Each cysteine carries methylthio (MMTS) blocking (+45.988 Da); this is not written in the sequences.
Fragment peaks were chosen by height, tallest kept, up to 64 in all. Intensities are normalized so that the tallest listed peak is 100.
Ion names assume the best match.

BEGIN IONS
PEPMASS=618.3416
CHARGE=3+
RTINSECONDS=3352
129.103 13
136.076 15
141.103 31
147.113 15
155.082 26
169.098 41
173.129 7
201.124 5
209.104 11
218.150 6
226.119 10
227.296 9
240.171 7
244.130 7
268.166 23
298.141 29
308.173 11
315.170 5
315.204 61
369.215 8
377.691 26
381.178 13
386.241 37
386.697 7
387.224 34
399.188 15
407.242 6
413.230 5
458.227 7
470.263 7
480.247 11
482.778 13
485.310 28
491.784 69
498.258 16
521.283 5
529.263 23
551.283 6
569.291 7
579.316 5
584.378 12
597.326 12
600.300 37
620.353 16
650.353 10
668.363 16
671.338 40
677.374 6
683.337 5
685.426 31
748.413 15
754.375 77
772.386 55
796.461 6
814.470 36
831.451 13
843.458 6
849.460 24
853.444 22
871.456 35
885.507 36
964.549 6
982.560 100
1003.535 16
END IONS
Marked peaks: 147.113 -> y1 +K, 218.150 -> y2 +A, 315.204 -> y3 +P, 386.241 -> y4 +A, 485.310 -> y5 +V, 584.378 -> y6 +V, 685.426 -> y7 +T, 814.470 -> y8 +E, 885.507 -> y9 +A, 982.560 -> y10 +P, 491.784 -> y10++, 244.130 -> b2 +KD, 458.227 -> b4 +DV, 529.263 -> b5 +A, 600.300 -> b6 +A, 671.338 -> b7 +A, 772.386 -> b8 +T, 386.697 -> b8++, 871.456 -> b9 +V, 129.103 -> y1-H2O, 201.124 -> y2-NH3, 369.215 -> y4-NH3, 796.461 -> y8-H2O, 964.549 -> y10-H2O, 482.778 -> y10-H2O++, 226.119 -> b2-H2O, 754.375 -> b8-H2O, 377.691 -> b8-H2O++, 853.444 -> b9-H2O, 843.458 -> a9, 141.103 -> int. PA-CO, 169.098 -> int. PA, 268.166 -> int. VPA, 298.141 -> int. PAE, 315.170 -> int. AAAT, 399.188 -> int. PAET, 498.258 -> int. PAETV, 597.326 -> int. PAETVV
Match: KDDVAAATVPAETVVAPAK
Estimated probability: 99%
Mods: none | Formula: C81H137N21O28 | Calculated monoisotopic mass: 1851.9942 Da | Mass error: +4.7 ppm | Cleavages seen: 16 of 18 | Precursor neutral mass: 1852.003 Da | Order not shown by the fragments: K1-D2, D3-V4

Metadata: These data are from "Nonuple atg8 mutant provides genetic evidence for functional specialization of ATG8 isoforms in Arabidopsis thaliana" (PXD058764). organism=Arabidopsis thaliana. Recorded for this sample: strain: Col-0; material: seedlings, 7-day-old; extract: streptavidin pull-down of biotinylated proteins, on-bead trypsin digest. The protease used was trypsin. Instrument: Orbitrap Exploris 480, HCD.